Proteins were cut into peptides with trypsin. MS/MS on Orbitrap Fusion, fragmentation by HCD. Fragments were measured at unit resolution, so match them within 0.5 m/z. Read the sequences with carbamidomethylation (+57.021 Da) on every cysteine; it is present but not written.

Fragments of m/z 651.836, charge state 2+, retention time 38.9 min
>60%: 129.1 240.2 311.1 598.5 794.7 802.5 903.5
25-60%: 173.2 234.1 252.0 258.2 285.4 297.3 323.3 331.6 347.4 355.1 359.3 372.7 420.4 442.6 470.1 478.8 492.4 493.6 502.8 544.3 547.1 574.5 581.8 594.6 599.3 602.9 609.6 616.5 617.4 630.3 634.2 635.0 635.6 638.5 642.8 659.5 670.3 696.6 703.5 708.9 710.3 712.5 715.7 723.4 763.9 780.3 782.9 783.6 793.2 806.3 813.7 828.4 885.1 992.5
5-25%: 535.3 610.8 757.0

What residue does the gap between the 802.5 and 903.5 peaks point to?
Spacing 101.0 -> threonine (T), residue mass 101.0.

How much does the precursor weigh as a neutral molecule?
Applying (m/z − 1.00728) × 2 yields 1301.657 Da.

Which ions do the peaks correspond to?
240.2 -> b2-H2O; 258.2 -> b2; 359.3 -> y3; 616.5 -> y5; 642.8 -> precursor-H2O^2+; 670.3 -> b7-NH3; 802.5 -> y7; 903.5 -> y8

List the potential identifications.
EQAATSVQEALR
Chance of being right: 99%

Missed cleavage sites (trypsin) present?
It has none.

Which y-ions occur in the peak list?
y3, y5, y7 and y8.